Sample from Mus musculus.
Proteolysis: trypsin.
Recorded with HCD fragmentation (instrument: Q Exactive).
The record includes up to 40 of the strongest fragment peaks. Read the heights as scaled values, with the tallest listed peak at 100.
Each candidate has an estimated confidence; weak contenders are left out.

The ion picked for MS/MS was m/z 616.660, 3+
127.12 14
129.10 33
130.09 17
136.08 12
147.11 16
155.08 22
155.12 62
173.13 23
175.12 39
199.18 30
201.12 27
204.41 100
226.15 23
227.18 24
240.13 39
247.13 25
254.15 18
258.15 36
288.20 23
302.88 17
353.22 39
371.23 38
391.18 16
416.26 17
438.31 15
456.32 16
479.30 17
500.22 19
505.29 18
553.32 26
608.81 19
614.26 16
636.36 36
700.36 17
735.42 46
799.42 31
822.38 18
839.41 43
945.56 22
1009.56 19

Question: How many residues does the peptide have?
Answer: 16 amino acid residues.

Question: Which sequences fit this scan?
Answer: [Delta:H(2)C(2)]-KAPGVMDNPLVM[Oxidation]HQLR
Estimated probability: 0.85

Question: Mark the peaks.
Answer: 175.12 -> y1 | 288.20 -> y2 | 416.26 -> y3 | 553.32 -> y4 | 700.36 -> y5 | 799.42 -> y6 | 1009.56 -> y8 | 505.29 -> y8++ | 155.12 -> b1 | 226.15 -> b2 | 479.30 -> b5 | 839.41 -> b8 | 636.36 -> y5-CH4SO | 735.42 -> y6-CH4SO | 945.56 -> y8-CH4SO | 822.38 -> b8-NH3 | 127.12 -> a1 | 254.15 -> int. PGV | 500.22 -> int. PGVMD | 614.26 -> int. PGVMDN

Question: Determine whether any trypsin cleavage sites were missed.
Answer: The chain stayed uncut after K1, which makes 1.

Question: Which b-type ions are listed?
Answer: b1, b2, b5 and b8.

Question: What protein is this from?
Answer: Myosin-6 (Myh6, Q02566), residues 681 to 696.

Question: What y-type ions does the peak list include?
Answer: y1, y2, y3, y4, y5, y6 and y8.